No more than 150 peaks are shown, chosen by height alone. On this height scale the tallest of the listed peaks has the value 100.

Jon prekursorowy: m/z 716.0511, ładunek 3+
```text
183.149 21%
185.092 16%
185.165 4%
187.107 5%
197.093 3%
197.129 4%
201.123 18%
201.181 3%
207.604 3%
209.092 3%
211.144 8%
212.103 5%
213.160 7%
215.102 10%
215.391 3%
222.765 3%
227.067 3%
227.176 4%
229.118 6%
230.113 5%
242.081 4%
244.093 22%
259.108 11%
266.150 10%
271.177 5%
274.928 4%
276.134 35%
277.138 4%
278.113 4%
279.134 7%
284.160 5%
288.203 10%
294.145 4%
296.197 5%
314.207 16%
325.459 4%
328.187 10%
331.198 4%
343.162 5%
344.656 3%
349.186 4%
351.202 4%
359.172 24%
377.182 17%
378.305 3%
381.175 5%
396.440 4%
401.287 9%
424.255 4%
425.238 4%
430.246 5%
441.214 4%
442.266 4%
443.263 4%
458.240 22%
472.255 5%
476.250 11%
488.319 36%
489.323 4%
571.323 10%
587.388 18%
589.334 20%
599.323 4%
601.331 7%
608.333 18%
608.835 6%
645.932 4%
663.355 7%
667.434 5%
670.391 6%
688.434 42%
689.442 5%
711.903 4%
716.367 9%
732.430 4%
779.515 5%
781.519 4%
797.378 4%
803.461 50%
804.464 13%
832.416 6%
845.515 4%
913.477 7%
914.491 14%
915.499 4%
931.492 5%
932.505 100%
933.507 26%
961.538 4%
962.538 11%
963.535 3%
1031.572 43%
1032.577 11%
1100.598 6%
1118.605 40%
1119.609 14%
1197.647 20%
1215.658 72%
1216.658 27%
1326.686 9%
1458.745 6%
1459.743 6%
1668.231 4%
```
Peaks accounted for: 932.505 [y8] | 1215.658 [y11] | 803.461 [y7] | 1031.572 [y9] | 688.434 [y6] | 1118.605 [y10] | 488.319 [y4] | 276.134 [b2] | 1216.658 [y11 M+1] | 933.507 [y8 M+1] | 359.172 [b3-H2O] | 458.240 [b4-H2O] | 244.093 [int(DQ)] | 589.334 [b5] | 1197.647 [y11-H2O] | 587.388 [y5] | 201.123 [int(TV)] | 608.333 [y11^2+] | 377.182 [b3] | 185.092 [int(PS)] | 314.207 [int(TVI)] | 914.491 [y8-H2O] | 1119.609 [y10 M+1] | 804.464 [y7 M+1] | 1032.577 [y9 M+1] | 259.108 [b2-NH3] | 476.250 [b4] | 571.323 [b5-H2O] | 215.102 [int(VD)] | 266.150 [int(PSV-H2O)] | 288.203 [y2] | 328.187 [int(IVD)] | 1326.686 [y12-NH3] | 401.287 [y3] | 213.160 [int(VI)] | 663.355 [y12-H2O^2+] | 913.477 [b8-H2O] | 608.835 [y11^2+ M+1] | 1459.743 [y13 M+1] | 229.118 [int(VE)] | 670.391 [b6-H2O] | 1100.598 [y10-H2O] | 1458.745 [y13] | 271.177 [y2-NH3] | 931.492 [b8] | 187.107 [int(SV)] | 212.103 [int(QT-H2O)] | 689.442 [y6 M+1] | 230.113 [int(QT)] | 296.197 [int(TVI-H2O)] | 284.160 [int(PSV)] | 343.162 [int(VDQ)] | 599.323 [y11-H2O^2+] | 349.186 [a3] | 442.266 [int(QTVI)] | 277.138 [b2 M+1] | 185.165 [int(VI-CO)] | 489.323 [y4 M+1] | 915.499 [y8-H2O M+1] | 227.176 [int(IL)]
Match: FQTVIVDQPSVEDTVSILR [0.99]
Mods: none; Elemental formula: C95H156N24O32; Theoretical neutral mass: 2145.1317 Da; Share of listed intensity explained: 82%; Cleavages seen: 15 of 18; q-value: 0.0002; From protein: Probable chaperone protein ClpB 2 (clpB2, Q8KA87); Position in protein: 336-354; Organism: Chlorobaculum tepidum; Observed mass: 2145.131 Da; Order taken from the database: F1-Q2, D7-Q8, L18-R19

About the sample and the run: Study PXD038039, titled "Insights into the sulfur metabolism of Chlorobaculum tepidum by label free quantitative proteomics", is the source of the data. The sample under study is from Chlorobaculum tepidum TLS. Enzymatic digestion was performed using trypsin. Fragmentation: HCD.